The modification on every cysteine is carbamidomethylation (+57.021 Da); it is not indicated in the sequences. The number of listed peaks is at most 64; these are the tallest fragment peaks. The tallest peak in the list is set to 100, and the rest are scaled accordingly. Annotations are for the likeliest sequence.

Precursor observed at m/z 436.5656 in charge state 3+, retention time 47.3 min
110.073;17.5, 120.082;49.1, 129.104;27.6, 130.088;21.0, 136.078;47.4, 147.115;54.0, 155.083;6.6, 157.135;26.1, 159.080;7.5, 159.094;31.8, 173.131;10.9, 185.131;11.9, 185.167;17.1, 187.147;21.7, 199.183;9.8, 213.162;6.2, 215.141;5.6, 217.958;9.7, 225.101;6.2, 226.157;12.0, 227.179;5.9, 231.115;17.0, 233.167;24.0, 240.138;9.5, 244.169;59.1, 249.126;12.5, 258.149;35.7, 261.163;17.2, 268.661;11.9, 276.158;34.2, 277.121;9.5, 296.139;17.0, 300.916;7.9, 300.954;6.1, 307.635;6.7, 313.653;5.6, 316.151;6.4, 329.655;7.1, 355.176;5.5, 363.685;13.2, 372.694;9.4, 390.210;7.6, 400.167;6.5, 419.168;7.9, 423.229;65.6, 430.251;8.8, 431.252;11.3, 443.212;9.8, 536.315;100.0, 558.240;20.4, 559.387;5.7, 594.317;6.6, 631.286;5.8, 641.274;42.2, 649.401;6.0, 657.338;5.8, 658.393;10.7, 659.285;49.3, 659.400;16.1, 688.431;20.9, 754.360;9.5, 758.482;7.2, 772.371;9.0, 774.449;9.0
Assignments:
147.115 y1
276.158 y2
423.229 y3
536.315 y4
268.661 y4++
649.401 y5
159.080 b2
296.139 b3
443.212 b4
558.240 b5
659.285 b6
772.371 b7
129.104 y1-H2O
130.088 y1-NH3
258.149 y2-H2O
641.274 b6-H2O
754.360 b7-H2O
187.147 int TI-CO
199.183 int IL-CO
215.141 int TI
225.101 int SH
227.179 int IL
233.167 int LF-CO
249.126 int FE-CO
261.163 int LF
277.121 int FE
390.210 int LFE
400.167 int HFD
110.073 H immonium
120.082 F immonium
First choice: ASHFDTILFEK - very strong, 99%
Modified residues: none
Elemental formula: C61H90N14O18
Monoisotopic mass: 1306.6558 Da
Error: +14.7 ppm
Backbone bonds with an ion: 9 of 10
Protein match: ATP-dependent helicase/nuclease subunit A (addA, A0AAW9JRN0)
Species: Carnobacterium maltaromaticum
Measured neutral mass: 1306.675 Da
Residues the ladder does not order: A1-S2

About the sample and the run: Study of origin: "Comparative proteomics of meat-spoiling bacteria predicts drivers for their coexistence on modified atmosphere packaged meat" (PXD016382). Experimental condition: material: bacterial cells; medium: meat simulation medium; time: exponential growth phase. Proteins were proteolysed with trypsin. How were the spectra acquired? On Q Exactive HF-X, using HCD.